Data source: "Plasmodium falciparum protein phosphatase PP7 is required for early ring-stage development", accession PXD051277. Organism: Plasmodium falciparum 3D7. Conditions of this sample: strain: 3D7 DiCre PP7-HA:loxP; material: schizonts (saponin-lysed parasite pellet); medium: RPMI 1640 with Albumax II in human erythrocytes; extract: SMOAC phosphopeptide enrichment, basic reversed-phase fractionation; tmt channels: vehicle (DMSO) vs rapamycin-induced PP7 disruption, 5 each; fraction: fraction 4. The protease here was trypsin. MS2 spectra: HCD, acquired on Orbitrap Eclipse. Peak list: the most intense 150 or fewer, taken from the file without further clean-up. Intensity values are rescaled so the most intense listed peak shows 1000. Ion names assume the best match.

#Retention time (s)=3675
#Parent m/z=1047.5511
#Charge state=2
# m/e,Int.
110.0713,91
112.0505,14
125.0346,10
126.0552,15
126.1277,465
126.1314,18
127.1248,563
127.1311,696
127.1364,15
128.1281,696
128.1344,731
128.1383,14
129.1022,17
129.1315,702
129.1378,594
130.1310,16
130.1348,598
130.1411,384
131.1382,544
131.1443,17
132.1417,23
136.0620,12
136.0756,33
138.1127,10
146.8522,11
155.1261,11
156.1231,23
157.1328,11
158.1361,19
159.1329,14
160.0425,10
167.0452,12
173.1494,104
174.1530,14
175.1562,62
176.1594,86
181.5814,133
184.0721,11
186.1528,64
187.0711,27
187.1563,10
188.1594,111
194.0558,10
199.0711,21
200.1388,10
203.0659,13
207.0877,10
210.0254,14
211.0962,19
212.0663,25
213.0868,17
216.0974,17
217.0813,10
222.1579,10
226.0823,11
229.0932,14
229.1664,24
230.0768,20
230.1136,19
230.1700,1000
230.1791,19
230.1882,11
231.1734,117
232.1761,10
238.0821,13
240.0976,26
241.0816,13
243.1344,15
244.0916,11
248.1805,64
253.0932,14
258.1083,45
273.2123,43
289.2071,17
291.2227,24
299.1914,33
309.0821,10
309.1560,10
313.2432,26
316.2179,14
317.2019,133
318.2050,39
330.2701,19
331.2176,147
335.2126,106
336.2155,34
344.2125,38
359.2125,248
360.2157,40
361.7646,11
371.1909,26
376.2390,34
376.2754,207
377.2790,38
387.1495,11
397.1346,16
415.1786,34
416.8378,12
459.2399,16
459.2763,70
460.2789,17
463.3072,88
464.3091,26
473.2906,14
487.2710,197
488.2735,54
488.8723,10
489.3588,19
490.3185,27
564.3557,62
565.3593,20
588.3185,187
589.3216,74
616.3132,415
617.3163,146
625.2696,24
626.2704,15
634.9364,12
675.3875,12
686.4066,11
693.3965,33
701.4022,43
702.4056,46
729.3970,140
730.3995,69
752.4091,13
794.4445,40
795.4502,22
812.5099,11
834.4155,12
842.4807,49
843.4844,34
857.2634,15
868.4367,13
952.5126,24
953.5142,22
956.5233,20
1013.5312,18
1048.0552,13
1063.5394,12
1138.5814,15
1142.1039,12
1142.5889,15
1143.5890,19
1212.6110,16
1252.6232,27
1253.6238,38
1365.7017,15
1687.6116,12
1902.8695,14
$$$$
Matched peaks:
376.28 → y1
463.31 → y2
564.36 → y3
693.40 → y4
794.44 → y5
952.51 → y7
1138.58 → y9
1252.62 → y11
1365.70 → y12
359.21 → b1
487.27 → b2
616.31 → b3
729.40 → b4
842.48 → b5
956.52 → b7
1142.59 → b9
675.39 → y4-18
1063.54 → y8-18
331.22 → a1
459.28 → a2
588.32 → a3
701.40 → a4
226.08 → internal GGE-18
244.09 → internal GGE
371.19 → internal QEI
230.17 → tag ion
126.13 → reporter
126.13 → reporter
127.12 → reporter
127.13 → reporter
127.14 → reporter
128.13 → reporter
128.13 → reporter
128.14 → reporter
129.13 → reporter
129.14 → reporter
130.13 → reporter
130.13 → reporter
130.14 → reporter
131.14 → reporter
131.14 → reporter
132.14 → reporter 13C
231.17 → tag ion 13C
232.18 → tag ion 13C2
360.22 → b1 13C
377.28 → y1 13C
460.28 → a2 13C
464.31 → y2 13C
488.27 → b2 13C
565.36 → y3 13C
589.32 → a3 13C
617.32 → b3 13C
730.40 → b4 13C
795.45 → y5 13C
843.48 → b5 13C
953.51 → y7 13C
1143.59 → b9 13C
1253.62 → y11 13C
Leading candidate: (+229.16)-EQEILGGGESATETSK(+229.16)
Est. probability: 99%
PTMs: a TMT 6/10/11-plex tag on the N-terminus and a TMT 6/10/11-plex tag on K16; Chemical formula: C82[13C]8H150N20[15N]2O34; Calculated mass: 2093.0894 Da; Mass error: -0.8 ppm; Bonds covered: 12 of 15; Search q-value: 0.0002; Source protein: Erythrocyte binding antigen-181 (PF3D7_0102500, Q8I2B4); Location: 1087-1102